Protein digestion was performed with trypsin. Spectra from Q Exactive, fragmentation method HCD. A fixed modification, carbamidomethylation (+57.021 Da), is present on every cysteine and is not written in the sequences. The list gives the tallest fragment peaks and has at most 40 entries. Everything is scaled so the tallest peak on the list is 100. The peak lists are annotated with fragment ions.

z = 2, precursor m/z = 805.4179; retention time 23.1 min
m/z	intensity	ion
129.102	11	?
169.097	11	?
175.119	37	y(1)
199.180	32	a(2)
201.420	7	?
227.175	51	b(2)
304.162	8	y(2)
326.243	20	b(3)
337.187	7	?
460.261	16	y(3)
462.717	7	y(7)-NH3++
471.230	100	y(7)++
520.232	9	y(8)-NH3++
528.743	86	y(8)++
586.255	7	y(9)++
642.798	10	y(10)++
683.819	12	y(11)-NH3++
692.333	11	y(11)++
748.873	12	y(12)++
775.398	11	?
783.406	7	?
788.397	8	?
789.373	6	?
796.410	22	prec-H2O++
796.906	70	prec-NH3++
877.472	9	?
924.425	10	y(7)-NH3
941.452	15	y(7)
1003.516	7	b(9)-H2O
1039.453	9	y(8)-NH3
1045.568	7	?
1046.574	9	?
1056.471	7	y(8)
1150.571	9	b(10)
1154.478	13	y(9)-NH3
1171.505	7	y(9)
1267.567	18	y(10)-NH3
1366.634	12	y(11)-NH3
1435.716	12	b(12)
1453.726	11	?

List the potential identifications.
* ILVLDDTNHERER	near certain

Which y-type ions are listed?
y1, y2, y3, y7, y8, y9, y10, y11 and y12.

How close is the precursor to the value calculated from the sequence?
The calculated m/z comes out at 805.4183, for an error of -0.5 ppm.

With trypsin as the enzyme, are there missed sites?
1 found, after R11.

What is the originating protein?
2',3'-cyclic-nucleotide 3'-phosphodiesterase (CNP, P09543), residues 118 to 130.